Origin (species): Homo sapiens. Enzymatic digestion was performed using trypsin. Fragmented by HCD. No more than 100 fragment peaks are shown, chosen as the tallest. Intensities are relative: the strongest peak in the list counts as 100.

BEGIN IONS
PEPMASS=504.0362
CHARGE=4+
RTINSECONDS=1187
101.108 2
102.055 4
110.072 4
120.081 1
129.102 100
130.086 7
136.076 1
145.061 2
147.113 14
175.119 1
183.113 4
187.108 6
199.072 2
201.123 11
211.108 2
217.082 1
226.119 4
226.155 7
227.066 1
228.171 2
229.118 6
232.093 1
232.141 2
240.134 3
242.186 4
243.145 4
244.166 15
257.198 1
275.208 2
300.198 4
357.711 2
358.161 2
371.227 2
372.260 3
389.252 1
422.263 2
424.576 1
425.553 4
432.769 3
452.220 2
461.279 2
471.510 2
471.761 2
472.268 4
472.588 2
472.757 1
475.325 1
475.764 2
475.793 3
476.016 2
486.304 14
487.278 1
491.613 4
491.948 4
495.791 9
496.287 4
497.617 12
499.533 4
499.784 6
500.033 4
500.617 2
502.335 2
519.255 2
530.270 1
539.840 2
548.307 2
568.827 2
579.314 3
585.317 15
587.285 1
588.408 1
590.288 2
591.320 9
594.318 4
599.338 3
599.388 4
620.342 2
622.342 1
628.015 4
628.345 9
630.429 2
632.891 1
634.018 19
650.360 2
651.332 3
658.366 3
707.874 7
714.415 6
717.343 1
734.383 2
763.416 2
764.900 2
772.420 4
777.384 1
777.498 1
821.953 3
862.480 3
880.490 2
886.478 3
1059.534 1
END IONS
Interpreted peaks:
101.108: Imm-K
102.055: Imm-E
129.102: y1-H2O
130.086: y1-NH3
147.113: y1
226.155: y2-H2O
242.186: b2
244.166: y2
300.198: y5(2+)
357.711: y6(2+)
358.161: int EVE
371.227: b3
372.260: y3
472.268: y12(3+)
472.757: y8(2+)
475.764: y16(4+)
476.016: y16(4+) isotope
486.304: y4
499.533: parent-H2O(4+)
499.784: parent-NH3(4+)
500.033: parent-NH3(4+) isotope
530.270: y9(2+)
548.307: y14(3+)
585.317: y10-H2O(2+)
591.320: y15(3+)
594.318: y10(2+)
599.338: b5
599.388: y5
634.018: y16(3+)
650.360: b11(2+)
658.366: y11(2+)
707.874: b12(2+)
714.415: y6
763.416: y13-H2O(2+)
772.420: y13(2+)
821.953: y14(2+)
886.478: y15(2+)
1059.534: y9
Proposed peptide: IKEVEVKKDTEDINKPK 99%
Calculated mass: 2012.1154 Da; Error: +0.2 ppm; Intensity explained: 63%; Bonds covered: 15 of 16; Protein: Nucleolar complex protein 3 homolog (NOC3L, Q8WTT2); Species: Homo sapiens